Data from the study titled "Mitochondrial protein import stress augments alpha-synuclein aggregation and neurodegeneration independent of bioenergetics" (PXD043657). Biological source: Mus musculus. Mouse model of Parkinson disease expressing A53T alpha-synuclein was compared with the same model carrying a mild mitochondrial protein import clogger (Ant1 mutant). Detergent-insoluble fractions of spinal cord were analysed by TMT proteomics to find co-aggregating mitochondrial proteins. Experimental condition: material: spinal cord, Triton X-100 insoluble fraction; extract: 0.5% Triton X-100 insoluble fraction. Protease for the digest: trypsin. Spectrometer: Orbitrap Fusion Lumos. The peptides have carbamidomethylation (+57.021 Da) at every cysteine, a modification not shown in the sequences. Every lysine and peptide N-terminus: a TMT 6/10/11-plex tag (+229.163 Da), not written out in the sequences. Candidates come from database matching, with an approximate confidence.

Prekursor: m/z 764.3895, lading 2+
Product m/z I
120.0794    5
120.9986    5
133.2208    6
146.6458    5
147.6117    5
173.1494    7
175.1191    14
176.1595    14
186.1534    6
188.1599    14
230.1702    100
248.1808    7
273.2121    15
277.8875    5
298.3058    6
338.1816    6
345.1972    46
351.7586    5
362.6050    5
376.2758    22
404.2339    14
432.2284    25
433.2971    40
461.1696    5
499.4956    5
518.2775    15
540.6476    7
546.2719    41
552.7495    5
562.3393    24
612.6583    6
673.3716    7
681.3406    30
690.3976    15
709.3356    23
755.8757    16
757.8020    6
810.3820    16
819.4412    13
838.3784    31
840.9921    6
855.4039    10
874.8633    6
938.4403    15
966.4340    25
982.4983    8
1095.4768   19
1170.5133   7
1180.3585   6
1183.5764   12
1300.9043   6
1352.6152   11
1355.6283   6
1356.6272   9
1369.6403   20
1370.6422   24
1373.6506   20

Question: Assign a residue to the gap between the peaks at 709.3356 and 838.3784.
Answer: The spacing of 129.0428 matches glutamate (E), whose residue mass is 129.0426.

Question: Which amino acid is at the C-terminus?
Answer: Lysine, K.

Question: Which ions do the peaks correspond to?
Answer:
y1 +K	376.2758
y2 +G	433.2971
y3 +E	562.3393
y4 +Q	690.3976
y5 +E	819.4412
y6 +Y	982.4983
y8 +SN	1183.5764
b1 +D	345.1972
b2 +S	432.2284
b3 +N	546.2719
b4 +Y	709.3356
b5 +E	838.3784
b6 +Q	966.4340
b7 +E	1095.4768
y4-17	673.3716
a2	404.2339
a3	518.2775
a4	681.3406
a5	810.3820
a6	938.4403
prec-17^2	755.8757
cleaved tag	230.1702

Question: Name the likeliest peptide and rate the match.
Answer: DSNYEQEGK - 99%

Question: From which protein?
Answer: Metabotropic glutamate receptor 7 (Grm7, Q68ED2), residues 399 to 407.

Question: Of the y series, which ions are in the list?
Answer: y1, y2, y3, y4, y5, y6 and y8.

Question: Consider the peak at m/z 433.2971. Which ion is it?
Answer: At m/z 433.2971: y2, corresponding to the last 2 residues (GK), charge 1+.